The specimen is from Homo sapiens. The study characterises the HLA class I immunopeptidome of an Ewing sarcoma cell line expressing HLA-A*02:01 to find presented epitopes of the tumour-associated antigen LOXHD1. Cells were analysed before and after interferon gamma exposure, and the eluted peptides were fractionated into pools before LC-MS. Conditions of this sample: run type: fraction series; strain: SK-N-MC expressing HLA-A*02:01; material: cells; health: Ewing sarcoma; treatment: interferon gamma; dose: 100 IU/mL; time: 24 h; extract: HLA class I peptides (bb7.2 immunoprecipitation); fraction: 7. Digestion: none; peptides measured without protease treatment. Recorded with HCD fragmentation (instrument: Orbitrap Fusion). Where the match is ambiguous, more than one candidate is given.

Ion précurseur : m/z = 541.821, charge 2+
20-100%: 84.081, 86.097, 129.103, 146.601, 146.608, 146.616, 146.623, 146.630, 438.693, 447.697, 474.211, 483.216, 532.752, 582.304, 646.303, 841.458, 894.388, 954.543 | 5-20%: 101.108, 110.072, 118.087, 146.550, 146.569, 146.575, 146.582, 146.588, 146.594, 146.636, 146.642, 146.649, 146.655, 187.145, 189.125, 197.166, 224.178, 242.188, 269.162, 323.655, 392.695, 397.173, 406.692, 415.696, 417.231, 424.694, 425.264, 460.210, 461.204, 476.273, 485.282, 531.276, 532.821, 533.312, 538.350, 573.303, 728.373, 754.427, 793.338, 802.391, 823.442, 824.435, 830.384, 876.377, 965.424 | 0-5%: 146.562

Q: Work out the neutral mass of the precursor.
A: Result 1081.627 Da; calc: (m/z − 1.00728) × 2.

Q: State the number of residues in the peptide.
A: 9 amino acid residues.

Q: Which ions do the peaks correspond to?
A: 269.162 is y2 +HL | 425.264 is y3 +R | 538.350 is y4 +I | 754.427 is y6 +SE | 841.458 is y7 +S | 954.543 is y8 +L | 242.188 is b2 +KL | 476.273 is b8^2 | 823.442 is y7-H2O | 824.435 is y7-NH3 | 224.178 is b2-H2O | 101.108 is a1 | 532.821 is p-H2O^2 | 533.312 is p-NH3^2 | 84.081 is Imm-K-NH3 | 86.097 is Imm-L/I | 110.072 is Imm-H

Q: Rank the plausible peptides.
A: KLSSEIRHL
Confidence: confident